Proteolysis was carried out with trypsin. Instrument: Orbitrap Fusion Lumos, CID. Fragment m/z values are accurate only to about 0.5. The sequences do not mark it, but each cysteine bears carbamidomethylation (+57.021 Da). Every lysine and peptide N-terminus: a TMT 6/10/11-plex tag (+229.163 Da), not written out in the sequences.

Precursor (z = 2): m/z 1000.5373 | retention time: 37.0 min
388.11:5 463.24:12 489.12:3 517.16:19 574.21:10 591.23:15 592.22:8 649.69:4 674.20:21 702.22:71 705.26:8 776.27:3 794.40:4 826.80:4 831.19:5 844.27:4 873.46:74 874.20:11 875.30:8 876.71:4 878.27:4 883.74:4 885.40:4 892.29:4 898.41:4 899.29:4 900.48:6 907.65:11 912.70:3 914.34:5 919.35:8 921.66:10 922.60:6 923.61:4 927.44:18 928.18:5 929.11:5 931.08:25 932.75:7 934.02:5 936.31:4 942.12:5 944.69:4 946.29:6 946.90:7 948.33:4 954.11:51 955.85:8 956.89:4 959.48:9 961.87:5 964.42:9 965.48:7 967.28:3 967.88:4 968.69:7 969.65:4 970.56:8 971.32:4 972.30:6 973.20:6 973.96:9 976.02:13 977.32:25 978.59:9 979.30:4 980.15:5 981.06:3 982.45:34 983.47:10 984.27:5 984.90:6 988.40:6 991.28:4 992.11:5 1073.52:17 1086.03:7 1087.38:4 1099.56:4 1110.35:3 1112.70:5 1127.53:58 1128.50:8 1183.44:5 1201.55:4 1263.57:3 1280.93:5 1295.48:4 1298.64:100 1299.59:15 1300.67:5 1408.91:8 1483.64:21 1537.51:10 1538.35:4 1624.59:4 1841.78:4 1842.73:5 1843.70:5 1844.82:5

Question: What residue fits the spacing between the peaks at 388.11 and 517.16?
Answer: Here the gap is 129.05, a match for glutamate (E) with its residue mass of 129.04.

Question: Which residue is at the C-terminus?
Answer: The residue is lysine (K).

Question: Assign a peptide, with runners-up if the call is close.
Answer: SAEGQPQAEPALESK (0.99)

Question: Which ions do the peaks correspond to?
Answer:
- y(2) +SK, 463.24
- y(4) +LE, 705.26
- y(5) +A, 776.27
- y(6) +P, 873.46
- y(8) +AE, 1073.52
- y(9) +Q, 1201.55
- y(10) +P, 1298.64
- y(12) +GQ, 1483.64
- b(2) +SA, 388.11
- b(3) +E, 517.16
- b(4) +G, 574.21
- b(5) +Q, 702.22
- b(7) +PQ, 927.44
- b(9) +AE, 1127.53
- b(11) +PA, 1295.48
- b(14) +LES, 1624.59
- b(9)-NH3, 1110.35
- a(3), 489.12
- a(5), 674.20
- b(9) M+1, 1128.50
- y(10) M+1, 1299.59

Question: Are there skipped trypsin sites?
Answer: Zero missed sites.

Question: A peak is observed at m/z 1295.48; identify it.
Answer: m/z: 1295.48 | Ion: b(11) | Description: the first 11 residues (SAEGQPQAEPA), charge 1+

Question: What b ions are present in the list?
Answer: b2, b3, b4, b5, b7, b9, b11 and b14.